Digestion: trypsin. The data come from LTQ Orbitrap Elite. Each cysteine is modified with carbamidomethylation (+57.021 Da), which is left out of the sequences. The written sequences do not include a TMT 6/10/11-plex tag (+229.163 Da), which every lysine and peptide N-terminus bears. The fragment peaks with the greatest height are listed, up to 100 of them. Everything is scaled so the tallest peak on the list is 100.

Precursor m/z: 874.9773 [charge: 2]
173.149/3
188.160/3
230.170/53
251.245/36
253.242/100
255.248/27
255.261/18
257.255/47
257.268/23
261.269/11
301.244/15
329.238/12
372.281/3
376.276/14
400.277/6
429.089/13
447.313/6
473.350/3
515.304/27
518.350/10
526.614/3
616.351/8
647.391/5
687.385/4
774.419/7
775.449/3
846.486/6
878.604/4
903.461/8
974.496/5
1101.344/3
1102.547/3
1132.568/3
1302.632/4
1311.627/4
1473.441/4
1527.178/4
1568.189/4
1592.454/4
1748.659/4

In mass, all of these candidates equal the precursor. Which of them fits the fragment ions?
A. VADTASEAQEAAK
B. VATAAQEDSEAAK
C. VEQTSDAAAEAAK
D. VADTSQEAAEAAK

Option A.

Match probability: 0.99
Peak identities: y1 376.276, y2 447.313, y3 518.350, y4 647.391, y5 775.449, y6 846.486, b1 329.238, b2 400.277, b3 515.304, b4 616.351, b5 687.385, b6 774.419, b7 903.461, b8 974.496, b9 1102.547, b11 1302.632, a1 301.244, a2 372.281, whole tag 230.170